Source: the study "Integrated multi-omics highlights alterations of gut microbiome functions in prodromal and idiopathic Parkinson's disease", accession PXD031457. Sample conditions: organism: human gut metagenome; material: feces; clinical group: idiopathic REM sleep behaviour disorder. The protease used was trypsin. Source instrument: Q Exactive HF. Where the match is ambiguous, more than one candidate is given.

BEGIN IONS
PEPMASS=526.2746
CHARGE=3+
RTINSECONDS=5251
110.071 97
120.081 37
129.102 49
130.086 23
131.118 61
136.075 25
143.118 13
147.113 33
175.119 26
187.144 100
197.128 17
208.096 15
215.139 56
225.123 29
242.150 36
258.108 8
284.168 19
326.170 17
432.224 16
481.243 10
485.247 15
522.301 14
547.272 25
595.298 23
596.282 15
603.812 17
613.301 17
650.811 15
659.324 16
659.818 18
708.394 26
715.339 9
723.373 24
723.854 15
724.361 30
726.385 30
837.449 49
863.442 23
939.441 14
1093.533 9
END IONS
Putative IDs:
1) IQELTEHLQSNHK | 0.99
Formula: C67H109N21O23
Calculated mass: 1575.8005 Da
Precursor mass error: +0.9 ppm
Intensity explained: 65%
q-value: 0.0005
Neutral mass: 1575.802 Da
Ions assigned: 110.07 -> Imm-H; 129.10 -> y1-H2O; 130.09 -> y1-NH3; 147.11 -> y1; 187.14 -> internal-LT-CO; 197.13 -> internal-LT-H2O; 215.14 -> internal-LT; 225.12 -> b2-NH3; 242.15 -> b2; 258.11 -> internal-QE; 284.17 -> y2; 432.22 -> y7 2+; 485.25 -> y4; 547.27 -> y9 2+; 595.30 -> y5-H2O; 596.28 -> y5-NH3; 603.81 -> y10 2+; 613.30 -> y5; 659.32 -> y11-H2O 2+; 659.82 -> y11-NH3 2+; 723.85 -> y12-NH3 2+; 726.39 -> y6; 863.44 -> y7; 1093.53 -> y9